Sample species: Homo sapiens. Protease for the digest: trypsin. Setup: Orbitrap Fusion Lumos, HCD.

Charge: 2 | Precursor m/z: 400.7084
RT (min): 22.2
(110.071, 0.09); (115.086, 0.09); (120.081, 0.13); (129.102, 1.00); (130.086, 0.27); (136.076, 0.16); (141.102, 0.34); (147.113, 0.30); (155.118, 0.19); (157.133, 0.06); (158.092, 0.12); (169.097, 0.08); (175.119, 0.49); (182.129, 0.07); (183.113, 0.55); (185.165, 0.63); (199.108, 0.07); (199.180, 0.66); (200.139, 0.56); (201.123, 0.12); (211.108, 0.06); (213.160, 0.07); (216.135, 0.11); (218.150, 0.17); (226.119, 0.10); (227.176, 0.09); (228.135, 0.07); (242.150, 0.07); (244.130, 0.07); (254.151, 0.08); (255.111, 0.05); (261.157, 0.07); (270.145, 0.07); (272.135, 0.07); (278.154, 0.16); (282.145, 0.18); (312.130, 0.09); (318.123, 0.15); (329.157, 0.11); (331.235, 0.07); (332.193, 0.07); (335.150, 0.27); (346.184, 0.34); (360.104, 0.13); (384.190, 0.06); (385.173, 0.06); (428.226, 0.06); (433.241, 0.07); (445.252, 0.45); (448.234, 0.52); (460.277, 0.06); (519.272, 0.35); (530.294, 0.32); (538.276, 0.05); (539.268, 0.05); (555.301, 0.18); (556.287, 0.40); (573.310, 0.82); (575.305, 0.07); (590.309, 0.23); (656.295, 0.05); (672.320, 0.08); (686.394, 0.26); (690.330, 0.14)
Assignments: 175.119 y1 | 335.150 y2 | 448.234 y3 | 519.272 y4 | 590.309 y5 | 211.108 b2 | 282.145 b3 | 158.092 y1-NH3 | 318.123 y2-NH3 | 183.113 a2 | 254.151 a3 | 242.150 internal VAA
Ranking:
* (pyro)-EVAALC(cam)R - favoured
Precursor neutral mass: 799.402 Da